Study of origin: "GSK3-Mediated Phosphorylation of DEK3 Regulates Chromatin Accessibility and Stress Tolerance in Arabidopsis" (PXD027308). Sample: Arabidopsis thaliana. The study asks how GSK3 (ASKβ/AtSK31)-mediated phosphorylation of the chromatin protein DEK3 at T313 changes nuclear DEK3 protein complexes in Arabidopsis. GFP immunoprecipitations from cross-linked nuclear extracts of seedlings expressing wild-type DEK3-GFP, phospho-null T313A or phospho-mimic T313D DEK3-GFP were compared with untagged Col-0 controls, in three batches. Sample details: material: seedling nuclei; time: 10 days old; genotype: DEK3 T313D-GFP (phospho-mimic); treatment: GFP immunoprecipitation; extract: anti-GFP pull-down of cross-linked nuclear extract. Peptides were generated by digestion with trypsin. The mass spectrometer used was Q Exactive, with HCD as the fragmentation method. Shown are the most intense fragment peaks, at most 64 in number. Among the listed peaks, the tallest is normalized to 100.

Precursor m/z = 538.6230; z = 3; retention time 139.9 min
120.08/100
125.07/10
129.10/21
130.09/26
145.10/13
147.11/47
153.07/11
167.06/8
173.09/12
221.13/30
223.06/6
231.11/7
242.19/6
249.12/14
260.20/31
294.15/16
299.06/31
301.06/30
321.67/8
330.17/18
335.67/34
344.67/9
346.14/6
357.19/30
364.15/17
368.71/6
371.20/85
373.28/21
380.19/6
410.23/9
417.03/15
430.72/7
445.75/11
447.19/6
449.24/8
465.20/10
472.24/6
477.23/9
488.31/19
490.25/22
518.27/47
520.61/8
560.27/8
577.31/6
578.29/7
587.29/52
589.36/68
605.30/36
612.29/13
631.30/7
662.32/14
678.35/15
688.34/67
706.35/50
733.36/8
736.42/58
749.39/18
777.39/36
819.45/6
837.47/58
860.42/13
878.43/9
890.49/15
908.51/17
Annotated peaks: [(120.08, "b2-NH3++"), (129.10, "y1-H2O"), (130.09, "y1-NH3"), (145.10, "int TA-CO"), (147.11, "y1"), (173.09, "int TA"), (221.13, "int TF-CO"), (231.11, "int TF-H2O"), (242.19, "y2-H2O"), (249.12, "int TF"), (260.20, "y2"), (294.15, "b5-H2O++"), (330.17, "int TDI"), (344.67, "b6-H2O++"), (346.14, "int FTD-H2O"), (364.15, "int FTD"), (368.71, "y6++"), (371.20, "b3"), (373.28, "y3"), (380.19, "b7-H2O++"), (410.23, "y7-H2O++"), (430.72, "b8-H2O++"), (445.75, "y8-H2O++"), (465.20, "int TFTD"), (477.23, "int FTDI"), (488.31, "y4"), (518.27, "b4"), (577.31, "a5"), (587.29, "b5-H2O"), (589.36, "y5"), (605.30, "b5"), (612.29, "b11-H2O++"), (678.35, "a6"), (688.34, "b6-H2O"), (706.35, "b6"), (736.42, "y6"), (749.39, "a7"), (777.39, "b7"), (819.45, "y7-H2O"), (837.47, "y7"), (860.42, "b8-H2O"), (878.43, "b8"), (890.49, "y8-H2O"), (908.51, "y8")]
Hits:
* RVDFSTATFTDILK | 0.99
Modifications: none | Error: +0.7 ppm | Explained intensity: 80% | Bonds covered: 11 of 13 | Measured neutral mass: 1612.847 Da | Residues whose order the peaks leave open: R1-D3